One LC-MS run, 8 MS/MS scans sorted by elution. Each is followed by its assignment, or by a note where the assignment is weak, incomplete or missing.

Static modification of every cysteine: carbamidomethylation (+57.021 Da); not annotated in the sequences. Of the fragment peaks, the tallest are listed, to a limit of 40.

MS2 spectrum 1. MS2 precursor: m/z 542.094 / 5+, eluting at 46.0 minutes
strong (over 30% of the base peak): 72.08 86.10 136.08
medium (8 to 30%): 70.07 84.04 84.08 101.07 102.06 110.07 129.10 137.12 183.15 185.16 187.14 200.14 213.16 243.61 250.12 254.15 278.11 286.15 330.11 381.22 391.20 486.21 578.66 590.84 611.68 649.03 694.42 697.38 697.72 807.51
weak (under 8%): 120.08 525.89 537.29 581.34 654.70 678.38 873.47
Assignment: EAM(ox)RIGAEVYHNLKNVIKEKYGK (confidence 60%)
Assigned peaks: 72.08 imm V, 84.04 imm E-H2O, 84.08 imm K-NH3, 86.10 imm L/I, 102.06 a1, 110.07 imm H, 129.10 y1-H2O, 136.08 imm Y, 185.16 int. VI-CO, 213.16 int. VI, 243.61 b4-H2O++, 330.11 b3-H2O, 486.21 b4-H2O, 578.66 y14+++, 611.68 y15+++, 654.70 y16+++, 678.38 y17+++, 697.38 y18+++, 697.72 y18+++ M+1

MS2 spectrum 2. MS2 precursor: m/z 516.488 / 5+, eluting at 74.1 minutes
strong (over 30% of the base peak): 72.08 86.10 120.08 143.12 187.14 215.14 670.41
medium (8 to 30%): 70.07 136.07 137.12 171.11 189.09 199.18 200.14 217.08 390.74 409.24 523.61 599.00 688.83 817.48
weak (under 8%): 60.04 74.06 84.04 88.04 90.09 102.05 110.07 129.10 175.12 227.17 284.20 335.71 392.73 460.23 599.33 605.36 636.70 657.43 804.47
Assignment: AVSEGNLLLLHEALAKHEAFFIR (confidence 90%)
Calculated monoisotopic mass: 2577.4067 Da
Matched intensity: 53%
Cleavages seen: 6 of 22
Source protein: PCI domain-containing protein 2 (PCID2, Q5JVF3)
Protein's organism: Homo sapiens
Assigned peaks: 60.04 imm S, 72.08 imm V, 84.04 imm E-H2O, 86.10 imm L/I, 102.05 imm E, 110.07 imm H, 120.08 imm F, 143.12 a2, 171.11 b2, 175.12 y1, 189.09 int. SE-CO, 199.18 int. LL-CO, 200.14 int. AK, 217.08 int. SE, 227.17 int. LL, 460.23 y7++, 523.61 y13+++, 599.00 y15+++, 636.70 y16+++

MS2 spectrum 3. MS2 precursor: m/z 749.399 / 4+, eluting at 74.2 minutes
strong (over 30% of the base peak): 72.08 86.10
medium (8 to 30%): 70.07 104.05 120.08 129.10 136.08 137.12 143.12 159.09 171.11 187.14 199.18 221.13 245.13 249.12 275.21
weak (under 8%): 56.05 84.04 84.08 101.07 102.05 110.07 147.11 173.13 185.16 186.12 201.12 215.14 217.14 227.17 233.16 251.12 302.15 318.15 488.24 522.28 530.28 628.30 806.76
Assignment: VAMFLTDSNNIKEVLLFPAM(ox)KPEDKK (confidence 40%); VAM(ox)FLTDSNNIKEVLLFPAMKPEDKK (confidence 15%)
Same sequence; the site is what is uncertain.
Assigned peaks under the best match: 70.07 imm P, 72.08 imm V, 84.04 imm E-H2O, 84.08 imm K-NH3, 86.10 imm L/I, 102.05 imm E, 104.05 imm M, 120.08 imm F, 129.10 y1-H2O, 143.12 a2, 147.11 y1, 171.11 b2, 187.14 int. LT-CO, 199.18 int. LL-CO, 215.14 int. LT, 227.17 int. LL, 275.21 y2, 302.15 b3, 530.28 y9++

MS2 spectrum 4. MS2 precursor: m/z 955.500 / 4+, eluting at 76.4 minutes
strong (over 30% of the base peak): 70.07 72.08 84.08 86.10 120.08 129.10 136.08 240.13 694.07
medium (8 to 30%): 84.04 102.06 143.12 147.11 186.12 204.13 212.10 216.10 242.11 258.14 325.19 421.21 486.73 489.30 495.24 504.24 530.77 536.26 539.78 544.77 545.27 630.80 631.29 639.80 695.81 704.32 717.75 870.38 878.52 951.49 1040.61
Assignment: EKYGKDATNVGDEGGFAPNILENKEGLELLKTAIGK (confidence 90%)
Calculated monoisotopic mass: 3817.9738 Da
Matched intensity: 90%
Cleavages seen: 11 of 35
Source protein: Alpha-enolase (ENO1, P06733)
Protein's organism: Homo sapiens
Assigned peaks: 70.07 imm P, 72.08 imm V, 84.04 imm E-H2O, 84.08 imm K-NH3, 86.10 imm L/I, 102.06 a1, 120.08 imm F, 129.10 y1-H2O, 136.08 imm Y, 147.11 y1, 186.12 y2-H2O, 204.13 y2, 212.10 int. PN, 216.10 int. TN, 240.13 b2-H2O, 258.14 b2, 325.19 int. PNI, 421.21 b3, 489.30 y5, 495.24 b9-H2O++, 504.24 b9++, 544.77 b10-H2O++, 545.27 b10-NH3++, 630.80 b12-H2O++, 631.29 b12-NH3++, 639.80 b12++, 694.07 y19+++, 695.81 b13-NH3++, 704.32 b13++, 717.75 y20+++, 870.38 b17++, 878.52 y16++, 1040.61 y19++

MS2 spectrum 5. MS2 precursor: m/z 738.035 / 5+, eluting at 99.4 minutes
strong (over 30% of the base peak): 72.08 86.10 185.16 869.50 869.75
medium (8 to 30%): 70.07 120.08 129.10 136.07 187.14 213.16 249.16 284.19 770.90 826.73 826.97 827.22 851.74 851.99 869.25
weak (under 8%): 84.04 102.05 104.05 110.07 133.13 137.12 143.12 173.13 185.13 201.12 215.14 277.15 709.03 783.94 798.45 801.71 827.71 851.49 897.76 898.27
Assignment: VLAVTAIRENLISALEEAKKGLAAIKFEGAIYRK (confidence 60%)
Assigned peaks: 72.08 imm V, 84.04 imm E-H2O, 86.10 imm L/I, 102.05 imm E, 120.08 imm F, 129.10 y1-H2O, 136.07 imm Y, 173.13 int. VT-CO, 185.13 int. LA, 185.16 a2, 201.12 int. VT, 213.16 b2, 249.16 int. IY-CO, 277.15 int. IY, 284.19 b3, 798.45 y22+++

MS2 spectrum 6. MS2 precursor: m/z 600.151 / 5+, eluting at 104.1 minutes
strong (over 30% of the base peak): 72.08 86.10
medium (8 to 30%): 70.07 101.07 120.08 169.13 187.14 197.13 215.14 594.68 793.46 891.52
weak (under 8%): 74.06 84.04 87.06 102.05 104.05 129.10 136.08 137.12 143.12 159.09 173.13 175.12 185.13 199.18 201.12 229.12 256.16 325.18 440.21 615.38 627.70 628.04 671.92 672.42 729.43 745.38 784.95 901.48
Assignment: TIIGSFNGALAAVPVQDLGSTVIKEVLKR (confidence 90%)
Calculated monoisotopic mass: 2995.7070 Da
Matched intensity: 88%
Cleavages seen: 8 of 28
Source protein: Acetyl-CoA acetyltransferase, cytosolic (ACAT2, Q9BWD1)
Protein's organism: Homo sapiens
Assigned peaks: 70.07 imm P, 72.08 imm V, 74.06 a1, 84.04 imm E-H2O, 86.10 imm L/I, 87.06 imm N, 101.07 imm Q, 102.05 imm E, 120.08 imm F, 173.13 int. TV-CO, 175.12 y1, 185.13 int. AL, 187.14 a2, 197.13 b2-H2O, 201.12 int. TV, 215.14 b2, 229.12 int. DL, 256.16 int. ALA, 325.18 int. PVQ, 440.21 int. PVQD, 594.68 y16+++, 615.38 y11++, 627.70 y17+++, 628.04 y17+++ M+1, 671.92 y12++, 672.42 y12++ M+1, 729.43 y13++, 784.95 y14-NH3++, 793.46 y14++, 891.52 y16++

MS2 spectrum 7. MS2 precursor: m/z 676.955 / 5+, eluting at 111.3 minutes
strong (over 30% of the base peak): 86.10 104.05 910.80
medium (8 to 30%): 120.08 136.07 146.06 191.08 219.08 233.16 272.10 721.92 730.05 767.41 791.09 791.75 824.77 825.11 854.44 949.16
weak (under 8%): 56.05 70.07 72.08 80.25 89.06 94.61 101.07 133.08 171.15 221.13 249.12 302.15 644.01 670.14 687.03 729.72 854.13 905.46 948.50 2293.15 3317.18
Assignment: MSATFIGNSTAIQELFKRISEQFTAMFRR (confidence 90%)
Calculated monoisotopic mass: 3379.7169 Da
Matched intensity: 63%
Cleavages seen: 9 of 28
Assigned peaks: 86.10 imm L/I, 101.07 imm Q, 104.05 imm M, 120.08 imm F, 191.08 a2, 219.08 b2, 221.13 int. TF-CO, 249.12 int. TF, 272.10 b3-H2O, 644.01 y15+++, 687.03 y16+++, 729.72 y17+++, 767.41 y18+++, 791.09 y19+++, 824.77 y20+++, 825.11 y20+++ M+1, 910.80 y23+++, 948.50 y24+++

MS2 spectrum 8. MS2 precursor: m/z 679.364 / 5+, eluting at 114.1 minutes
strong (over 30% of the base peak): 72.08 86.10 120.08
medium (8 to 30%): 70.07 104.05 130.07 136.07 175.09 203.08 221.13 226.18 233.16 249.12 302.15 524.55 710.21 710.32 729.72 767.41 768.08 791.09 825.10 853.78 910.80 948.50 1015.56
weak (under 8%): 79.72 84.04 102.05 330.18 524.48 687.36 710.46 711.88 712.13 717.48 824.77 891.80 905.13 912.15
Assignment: MAVTFIGNSTAIQELFKRISEQFTAMFRR (confidence 90%)
Calculated monoisotopic mass: 3391.7533 Da
Matched intensity: 69%
Cleavages seen: 11 of 28
Source protein: Tubulin beta chain (TUBB, P07437)
Protein's organism: Homo sapiens
Assigned peaks: 72.08 imm V, 84.04 imm E-H2O, 86.10 imm L/I, 102.05 imm E, 104.05 imm M, 120.08 imm F, 175.09 a2, 203.08 b2, 221.13 int. TF-CO, 249.12 int. TF, 302.15 b3, 729.72 y17+++, 767.41 y18+++, 791.09 y19+++, 824.77 y20+++, 825.10 y20+++ M+1, 853.78 y21+++, 891.80 y22+++, 905.13 b24+++, 910.80 y23+++, 948.50 y24+++

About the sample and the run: The sample derives from Homo sapiens. SILAC-labelled U2OS cells treated with proteasome inhibitor or control; subcellular fractionation (cytosol, nucleus, membrane, cytoskeleton, total lysate); protein/peptide fractionation; trypsin digestion; LC-MS/MS on Q Exactive. Sample conditions: strain: U2OS; material: cells; method: SILAC labelling, Q Exactive. The proteins had been digested by trypsin. The fragments were produced by HCD.